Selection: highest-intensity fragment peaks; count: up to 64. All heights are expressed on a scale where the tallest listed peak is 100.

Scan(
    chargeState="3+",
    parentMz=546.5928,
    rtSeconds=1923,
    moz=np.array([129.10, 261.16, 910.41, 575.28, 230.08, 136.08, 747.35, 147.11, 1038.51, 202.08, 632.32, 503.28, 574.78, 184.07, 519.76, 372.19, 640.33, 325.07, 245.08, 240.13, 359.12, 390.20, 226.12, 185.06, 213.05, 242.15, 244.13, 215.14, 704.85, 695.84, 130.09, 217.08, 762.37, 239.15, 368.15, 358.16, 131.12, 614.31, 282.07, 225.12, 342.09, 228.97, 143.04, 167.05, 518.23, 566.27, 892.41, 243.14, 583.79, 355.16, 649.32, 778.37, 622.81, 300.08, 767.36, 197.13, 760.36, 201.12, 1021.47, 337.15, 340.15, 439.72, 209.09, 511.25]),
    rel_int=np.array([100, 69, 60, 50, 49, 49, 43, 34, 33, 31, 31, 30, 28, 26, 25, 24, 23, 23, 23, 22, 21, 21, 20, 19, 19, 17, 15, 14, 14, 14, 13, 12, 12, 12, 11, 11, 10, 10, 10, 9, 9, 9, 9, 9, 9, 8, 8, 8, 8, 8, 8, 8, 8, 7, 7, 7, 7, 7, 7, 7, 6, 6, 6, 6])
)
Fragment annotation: [(147.11, "y1"), (261.16, "y2"), (390.20, "y3"), (503.28, "y4"), (632.32, "y5"), (747.35, "y6"), (910.41, "y7"), (1038.51, "y8"), (519.76, "y8²⁺"), (583.79, "y9²⁺"), (640.33, "y10²⁺"), (704.85, "y11²⁺"), (762.37, "y12²⁺"), (230.08, "b2"), (359.12, "b3"), (129.10, "y1-H2O"), (130.09, "y1-NH3"), (244.13, "y2-NH3"), (372.19, "y3-H2O"), (243.14, "y4-H2O²⁺"), (614.31, "y5-H2O"), (892.41, "y7-H2O"), (1021.47, "y8-NH3"), (511.25, "y8-NH3²⁺"), (574.78, "y9-H2O²⁺"), (575.28, "y9-NH3²⁺"), (695.84, "y11-H2O²⁺"), (213.05, "b2-NH3"), (342.09, "b3-NH3"), (202.08, "a2"), (217.08, "int. N(+0.98)E-CO"), (242.15, "int. LQ"), (245.08, "int. N(+0.98)E"), (340.15, "int. N(+0.98)EL-H2O"), (358.16, "int. N(+0.98)EL"), (136.08, "imm Y")]
Best match: NN(+0.98)ELQKYDELENK
ID confidence: likely
Alternative assignments: N(+0.98)NELQKYDELENK (long shot)
Measured neutral mass: 1636.757 Da

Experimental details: Experimental condition: organism: Metallosphaera javensis; material: whole cells; treatment: none (host monoculture). enzyme=trypsin. The instrument was Orbitrap Exploris 480, and the fragmentation method was HCD.